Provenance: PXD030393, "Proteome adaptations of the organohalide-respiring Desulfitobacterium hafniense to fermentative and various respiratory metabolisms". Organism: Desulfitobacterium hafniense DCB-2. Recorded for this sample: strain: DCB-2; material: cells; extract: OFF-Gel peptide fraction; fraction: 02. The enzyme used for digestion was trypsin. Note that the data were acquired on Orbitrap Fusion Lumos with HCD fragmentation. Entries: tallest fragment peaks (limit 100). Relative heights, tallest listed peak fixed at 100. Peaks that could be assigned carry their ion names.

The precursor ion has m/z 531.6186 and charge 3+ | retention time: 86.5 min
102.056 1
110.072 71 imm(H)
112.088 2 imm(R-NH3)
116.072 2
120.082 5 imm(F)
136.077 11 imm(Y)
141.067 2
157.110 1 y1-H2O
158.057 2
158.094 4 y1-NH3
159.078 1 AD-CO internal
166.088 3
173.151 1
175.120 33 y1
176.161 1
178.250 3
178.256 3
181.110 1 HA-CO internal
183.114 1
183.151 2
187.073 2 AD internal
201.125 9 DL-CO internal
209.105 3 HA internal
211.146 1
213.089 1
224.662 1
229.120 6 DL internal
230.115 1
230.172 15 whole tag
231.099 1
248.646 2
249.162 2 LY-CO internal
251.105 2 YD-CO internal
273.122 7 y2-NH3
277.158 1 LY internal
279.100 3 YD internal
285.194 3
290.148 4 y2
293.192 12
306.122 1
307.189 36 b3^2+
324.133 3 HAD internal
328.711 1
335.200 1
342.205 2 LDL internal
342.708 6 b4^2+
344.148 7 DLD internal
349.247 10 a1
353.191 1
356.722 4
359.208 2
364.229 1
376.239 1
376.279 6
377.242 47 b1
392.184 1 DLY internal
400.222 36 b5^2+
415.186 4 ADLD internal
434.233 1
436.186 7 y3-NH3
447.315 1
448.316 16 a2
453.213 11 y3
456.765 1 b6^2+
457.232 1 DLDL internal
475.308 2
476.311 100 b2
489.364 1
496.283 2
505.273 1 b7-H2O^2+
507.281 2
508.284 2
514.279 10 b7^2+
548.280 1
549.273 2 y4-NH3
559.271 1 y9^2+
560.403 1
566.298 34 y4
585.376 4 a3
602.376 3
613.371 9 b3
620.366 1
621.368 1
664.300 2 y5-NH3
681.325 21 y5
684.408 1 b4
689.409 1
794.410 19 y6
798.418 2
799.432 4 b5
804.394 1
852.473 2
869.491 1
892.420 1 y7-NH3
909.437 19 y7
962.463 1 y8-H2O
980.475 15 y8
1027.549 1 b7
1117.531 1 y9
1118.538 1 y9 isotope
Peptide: (tmt)-FVHADLDLYDR
ID confidence: very strong, 99%
Modifications: a TMT 6/10/11-plex tag on the N-terminus
Molecular formula: C70[13C]4H110N17[15N]O21
Theoretical neutral mass: 1591.8197 Da
Explained intensity: 87%
Bond coverage: 10 of 10
Residues the ladder does not order: none